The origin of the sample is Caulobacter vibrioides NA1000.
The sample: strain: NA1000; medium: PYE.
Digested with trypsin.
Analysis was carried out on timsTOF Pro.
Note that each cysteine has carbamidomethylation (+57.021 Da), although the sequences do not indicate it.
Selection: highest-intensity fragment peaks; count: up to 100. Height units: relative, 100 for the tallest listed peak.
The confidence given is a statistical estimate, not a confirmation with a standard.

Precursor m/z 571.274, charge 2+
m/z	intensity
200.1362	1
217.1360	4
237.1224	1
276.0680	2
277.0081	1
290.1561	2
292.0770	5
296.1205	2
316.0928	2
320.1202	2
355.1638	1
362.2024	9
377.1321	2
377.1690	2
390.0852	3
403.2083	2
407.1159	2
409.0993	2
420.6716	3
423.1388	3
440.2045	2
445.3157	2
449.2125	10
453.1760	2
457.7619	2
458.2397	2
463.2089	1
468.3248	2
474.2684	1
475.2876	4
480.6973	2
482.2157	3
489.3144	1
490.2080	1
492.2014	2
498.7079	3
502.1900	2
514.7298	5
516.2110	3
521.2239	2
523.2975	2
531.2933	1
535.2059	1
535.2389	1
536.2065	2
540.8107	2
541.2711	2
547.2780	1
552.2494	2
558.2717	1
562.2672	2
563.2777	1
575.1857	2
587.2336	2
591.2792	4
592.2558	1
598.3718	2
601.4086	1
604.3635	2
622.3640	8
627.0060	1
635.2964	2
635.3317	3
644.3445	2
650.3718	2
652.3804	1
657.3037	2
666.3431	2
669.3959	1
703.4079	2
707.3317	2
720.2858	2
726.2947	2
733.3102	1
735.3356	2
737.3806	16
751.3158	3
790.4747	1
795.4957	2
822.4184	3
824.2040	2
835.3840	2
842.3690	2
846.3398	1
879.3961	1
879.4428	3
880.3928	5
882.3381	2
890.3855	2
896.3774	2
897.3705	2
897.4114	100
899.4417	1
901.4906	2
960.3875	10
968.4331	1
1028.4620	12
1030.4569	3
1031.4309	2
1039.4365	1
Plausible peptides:
* LMCDFLSGAK | 99%
Mods: only the fixed ones | Formula: C49H80N12O15S2 | Calculated monoisotopic mass: 1140.5308 Da | Bond coverage: 6 of 9 | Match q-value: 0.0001 | Protein match: Thioesterase superfamily protein (CCNA_03418, A0A0H3CBJ3) | Position in protein: 90-99 | Protein's organism: Caulobacter vibrioides | Neutral mass: 1140.533 Da | Stretches of unproven order: S7-K10
Fragment matches: 362.2024 -> y4, 475.2876 -> y5, 622.3640 -> y6, 737.3806 -> y7, 897.4114 -> y8, 449.2125 -> y8²⁺, 1028.4620 -> y9, 514.7298 -> y9²⁺, 879.3961 -> y8-H2O, 880.3928 -> y8-NH3, 440.2045 -> y8-H2O²⁺, 217.1360 -> a2, 377.1690 -> a3, 562.2672 -> prec-H2O²⁺, 292.0770 -> MC internal